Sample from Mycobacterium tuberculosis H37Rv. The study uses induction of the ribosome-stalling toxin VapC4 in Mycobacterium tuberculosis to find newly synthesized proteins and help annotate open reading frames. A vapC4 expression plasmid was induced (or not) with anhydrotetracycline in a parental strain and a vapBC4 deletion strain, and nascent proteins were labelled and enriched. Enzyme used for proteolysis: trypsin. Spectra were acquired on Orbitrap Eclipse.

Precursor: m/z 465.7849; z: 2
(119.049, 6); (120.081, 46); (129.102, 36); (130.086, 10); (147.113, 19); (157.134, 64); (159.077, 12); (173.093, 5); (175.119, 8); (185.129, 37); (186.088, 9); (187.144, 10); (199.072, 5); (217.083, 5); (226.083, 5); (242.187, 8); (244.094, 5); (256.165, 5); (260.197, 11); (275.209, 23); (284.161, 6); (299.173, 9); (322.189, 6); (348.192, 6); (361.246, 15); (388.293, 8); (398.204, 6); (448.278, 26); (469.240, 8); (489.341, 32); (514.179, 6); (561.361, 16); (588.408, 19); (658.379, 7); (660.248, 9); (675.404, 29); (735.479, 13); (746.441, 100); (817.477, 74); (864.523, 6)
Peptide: LAANLSTIK (confident)
Mods: none | Chemical formula: C41H75N11O13 | Mass error: +0.7 ppm | Matched intensity: 65% | Backbone bonds with an ion: 8 of 8 | Protein's organism: Mycobacterium tuberculosis
Fragment annotation: 129.102: y1-H2O; 130.086: y1-NH3; 147.113: y1; 157.134: a2; 185.129: b2; 186.088: int. AN; 242.187: y2-H2O; 256.165: b3; 260.197: y2; 299.173: int. ANL; 361.246: y3; 448.278: y4; 561.361: y5; 658.379: y6-NH3; 675.404: y6; 746.441: y7; 817.477: y8